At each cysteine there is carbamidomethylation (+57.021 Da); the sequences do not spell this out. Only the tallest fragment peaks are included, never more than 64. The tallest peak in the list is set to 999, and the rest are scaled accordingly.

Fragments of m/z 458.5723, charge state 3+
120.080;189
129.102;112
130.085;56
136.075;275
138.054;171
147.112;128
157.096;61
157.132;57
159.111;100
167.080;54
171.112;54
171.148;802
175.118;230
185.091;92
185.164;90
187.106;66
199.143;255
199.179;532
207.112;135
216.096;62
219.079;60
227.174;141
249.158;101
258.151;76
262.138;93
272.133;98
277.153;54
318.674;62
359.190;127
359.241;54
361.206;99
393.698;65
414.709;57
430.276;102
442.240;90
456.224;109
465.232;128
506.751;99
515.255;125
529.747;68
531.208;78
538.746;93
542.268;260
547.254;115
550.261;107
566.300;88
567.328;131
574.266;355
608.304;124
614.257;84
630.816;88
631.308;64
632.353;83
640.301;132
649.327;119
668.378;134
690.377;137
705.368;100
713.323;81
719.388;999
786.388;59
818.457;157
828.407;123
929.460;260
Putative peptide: IIAM[+15.9949]TCTHAALR (very strong, 99%)
Modifications: oxidation on M4; Molecular formula: C57H100N18O17S2; Error: -0.3 ppm; Bond coverage: 10 of 11; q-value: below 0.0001; Observed mass: 1372.695 Da
Marked peaks: 175.118 is y(1), 199.179 is a(2), 227.174 is b(2), 359.241 is y(3), 414.709 is y(7)(2+), 430.276 is y(4), 456.224 is y(8)-18(2+), 465.232 is y(8)(2+), 506.751 is y(9)-64(2+), 529.747 is y(9)-18(2+), 538.746 is y(9)(2+), 542.268 is y(10)-64(2+), 567.328 is y(5), 574.266 is y(10)(2+), 630.816 is y(11)(2+), 668.378 is y(6), 828.407 is y(7), 929.460 is y(8)

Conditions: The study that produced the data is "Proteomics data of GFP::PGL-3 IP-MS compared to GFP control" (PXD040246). Taxon: Caenorhabditis elegans. Proteins were digested with trypsin. Mass spectrometer: Orbitrap Exploris 480. Fragmentation method: HCD.